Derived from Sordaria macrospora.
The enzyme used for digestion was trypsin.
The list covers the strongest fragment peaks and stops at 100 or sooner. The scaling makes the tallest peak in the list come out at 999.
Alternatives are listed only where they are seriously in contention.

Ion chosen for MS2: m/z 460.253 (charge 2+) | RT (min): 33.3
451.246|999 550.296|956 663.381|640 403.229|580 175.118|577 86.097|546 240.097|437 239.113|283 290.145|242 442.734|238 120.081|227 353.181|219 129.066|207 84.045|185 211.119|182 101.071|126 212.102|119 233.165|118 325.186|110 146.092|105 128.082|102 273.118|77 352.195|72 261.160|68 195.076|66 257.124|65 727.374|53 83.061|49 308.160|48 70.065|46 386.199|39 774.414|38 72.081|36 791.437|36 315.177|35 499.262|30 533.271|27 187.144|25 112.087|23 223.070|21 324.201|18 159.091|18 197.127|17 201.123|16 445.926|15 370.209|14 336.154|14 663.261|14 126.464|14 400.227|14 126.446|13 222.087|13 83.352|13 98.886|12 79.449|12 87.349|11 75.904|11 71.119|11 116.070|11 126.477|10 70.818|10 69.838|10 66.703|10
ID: QQLFLDR
How sure: very strong
Modified residues: none
Share of listed intensity explained: 80%
Bond coverage: 6 of 6
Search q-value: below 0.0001
From protein: Uncharacterized protein (SMACR_01844, A0A8S9A3L2)
Order taken from the database: none
Annotation:
84.045	Imm-Q-NH3
86.097	Imm-L/I
101.071	a1+
112.087	Imm-R-NH3
120.081	Imm-F
175.118	y1+
233.165	int LF-CO
239.113	b2-H2O+
240.097	b2-NH3+
257.124	b2+
261.160	int LF
273.118	y2-NH3+
290.145	y2+
352.195	b3-H2O+
353.181	b3-NH3+
370.209	b3+
386.199	y3-NH3+
403.229	y3+
451.246	precursor-H2O++
499.262	b4-H2O+
533.271	y4-NH3+
550.296	y4+
663.381	y5+
727.374	b6-H2O+
774.414	y6-NH3+
791.437	y6+